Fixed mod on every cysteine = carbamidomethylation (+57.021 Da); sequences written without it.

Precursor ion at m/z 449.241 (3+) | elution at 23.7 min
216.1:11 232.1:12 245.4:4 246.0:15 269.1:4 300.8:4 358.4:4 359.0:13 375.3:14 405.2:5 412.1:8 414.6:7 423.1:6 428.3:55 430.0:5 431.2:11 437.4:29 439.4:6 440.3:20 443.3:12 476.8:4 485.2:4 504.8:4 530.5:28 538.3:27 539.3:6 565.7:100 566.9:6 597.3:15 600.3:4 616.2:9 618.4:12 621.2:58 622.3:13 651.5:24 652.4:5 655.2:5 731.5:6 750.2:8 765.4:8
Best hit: NTASQILEDARK
Chance of being right: 99%
PTMs: none
Elemental formula: C55H96N18O21
Calculated mass: 1344.6997 Da
Matched intensity: 36%
Backbone bonds with an ion: 7 of 11
Annotated peaks: 565.7 y10^2+, 530.5 y9^2+, 597.3 b6-H2O, 618.4 y5, 443.3 precursor-H2O^3+, 216.1 b2, 616.2 y11^2+, 423.1 y7^2+, 731.5 y6, 485.2 b5-NH3, 269.1 b3-H2O, 245.4 y4^2+

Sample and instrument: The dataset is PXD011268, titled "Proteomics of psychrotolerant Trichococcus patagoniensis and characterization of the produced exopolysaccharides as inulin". Sample organism: Trichococcus patagoniensis. Sample details: strain: DSM 18806T; material: cells; treatment: growth at 30 °C; extract: French press lysate, in-gel tryptic digest; fraction: gel slice b. Proteins were digested with trypsin. Instrument = LTQ Orbitrap; fragmentation = CID. Expect fragment mass errors of up to 0.5 m/z.